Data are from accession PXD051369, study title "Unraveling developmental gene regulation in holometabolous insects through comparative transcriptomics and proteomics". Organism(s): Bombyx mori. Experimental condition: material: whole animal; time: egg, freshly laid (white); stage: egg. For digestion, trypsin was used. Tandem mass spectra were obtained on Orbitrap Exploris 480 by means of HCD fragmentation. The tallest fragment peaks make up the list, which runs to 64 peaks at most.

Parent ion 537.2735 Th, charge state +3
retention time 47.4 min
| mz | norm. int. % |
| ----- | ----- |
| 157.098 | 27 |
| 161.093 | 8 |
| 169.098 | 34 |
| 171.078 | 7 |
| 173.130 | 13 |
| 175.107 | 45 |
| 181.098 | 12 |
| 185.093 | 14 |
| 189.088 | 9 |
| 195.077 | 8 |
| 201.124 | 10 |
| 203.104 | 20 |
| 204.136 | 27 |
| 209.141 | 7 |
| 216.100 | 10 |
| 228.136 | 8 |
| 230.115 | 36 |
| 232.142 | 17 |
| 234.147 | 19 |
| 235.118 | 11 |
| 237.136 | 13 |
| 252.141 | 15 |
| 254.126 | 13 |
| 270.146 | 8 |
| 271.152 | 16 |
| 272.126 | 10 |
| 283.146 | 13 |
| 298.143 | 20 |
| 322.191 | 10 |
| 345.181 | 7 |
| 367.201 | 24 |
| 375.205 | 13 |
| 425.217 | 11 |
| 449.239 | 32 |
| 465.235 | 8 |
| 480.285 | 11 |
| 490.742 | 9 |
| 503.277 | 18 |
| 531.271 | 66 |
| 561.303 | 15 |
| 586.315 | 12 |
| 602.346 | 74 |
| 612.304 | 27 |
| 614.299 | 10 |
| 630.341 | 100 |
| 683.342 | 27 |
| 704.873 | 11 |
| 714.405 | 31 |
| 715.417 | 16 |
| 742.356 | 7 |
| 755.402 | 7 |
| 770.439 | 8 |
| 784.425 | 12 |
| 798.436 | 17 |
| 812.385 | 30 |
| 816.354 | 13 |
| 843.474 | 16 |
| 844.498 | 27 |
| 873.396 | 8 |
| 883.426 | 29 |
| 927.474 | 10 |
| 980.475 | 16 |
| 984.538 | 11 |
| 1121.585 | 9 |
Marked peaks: y2 +SK = 234.147, y4 +SQ = 449.239, y5 +Y = 612.304, y6 +A = 683.342, y7 +E = 812.385, y8 +A = 883.426, y9 +P = 980.475, y9 2+ = 490.742, b2 +NR = 271.152, b4 +PY = 531.271, b5 +V = 630.341, b7 +PA = 798.436, b8 +E = 927.474, y3-NH3 = 345.181, y5-NH3 2+ = 298.143, b2-NH3 = 254.126, a4 = 503.277, a5 = 602.346, a7 = 770.439, int(AEA) = 272.126
Match: NRPYVPAEAYSQSK
Assignment confidence: high
Calculated mass: 1608.7896 Da; Matched intensity: 46%; Cleavages seen: 9 of 13; Measured neutral mass: 1608.799 Da; Residues whose order the peaks leave open: N1-R2, P3-Y4, S11-Q12, S13-K14